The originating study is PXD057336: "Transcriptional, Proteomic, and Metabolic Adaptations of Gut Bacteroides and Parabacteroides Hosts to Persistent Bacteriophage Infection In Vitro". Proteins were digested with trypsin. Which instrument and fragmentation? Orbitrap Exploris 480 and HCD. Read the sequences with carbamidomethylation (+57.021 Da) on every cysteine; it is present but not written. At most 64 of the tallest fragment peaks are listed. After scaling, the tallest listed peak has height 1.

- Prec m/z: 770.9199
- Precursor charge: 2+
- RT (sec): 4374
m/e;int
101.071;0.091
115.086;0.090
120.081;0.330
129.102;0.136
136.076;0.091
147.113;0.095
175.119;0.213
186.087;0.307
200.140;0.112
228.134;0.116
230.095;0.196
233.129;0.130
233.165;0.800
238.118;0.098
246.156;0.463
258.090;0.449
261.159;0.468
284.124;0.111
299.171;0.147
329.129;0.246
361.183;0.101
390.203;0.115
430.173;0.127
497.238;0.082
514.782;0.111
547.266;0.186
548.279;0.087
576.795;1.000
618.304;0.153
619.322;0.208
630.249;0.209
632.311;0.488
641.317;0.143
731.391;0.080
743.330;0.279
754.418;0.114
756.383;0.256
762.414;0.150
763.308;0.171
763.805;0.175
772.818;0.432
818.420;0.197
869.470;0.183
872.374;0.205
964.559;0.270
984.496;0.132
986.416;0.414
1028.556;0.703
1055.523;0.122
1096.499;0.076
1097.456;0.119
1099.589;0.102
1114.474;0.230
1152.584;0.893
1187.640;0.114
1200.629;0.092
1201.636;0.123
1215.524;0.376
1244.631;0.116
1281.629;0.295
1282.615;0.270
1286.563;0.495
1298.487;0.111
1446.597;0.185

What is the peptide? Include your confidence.
FIKPADLHAEMLR (very strong)

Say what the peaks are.
120.081 [immonium F], 175.119 [y1], 233.165 [a2], 261.159 [b2], 284.124 [int. PAD], 548.279 [y4], 576.795 [y10(2+)], 619.322 [y5], 756.383 [y6], 762.414 [precursor-17(2+)], 869.470 [y7], 984.496 [y8], 1055.523 [y9], 1152.584 [y10]

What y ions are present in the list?
y1, y4, y5, y6, y7, y8, y9 and y10.

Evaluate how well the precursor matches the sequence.
Compared with the calculated m/z (770.9189), the error amounts to +1.3 ppm.

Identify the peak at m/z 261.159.
m/z 261.159 is labelled b2, which refers to the first 2 residues (FI), charge 1+.

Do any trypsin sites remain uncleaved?
Missed cleavages: none.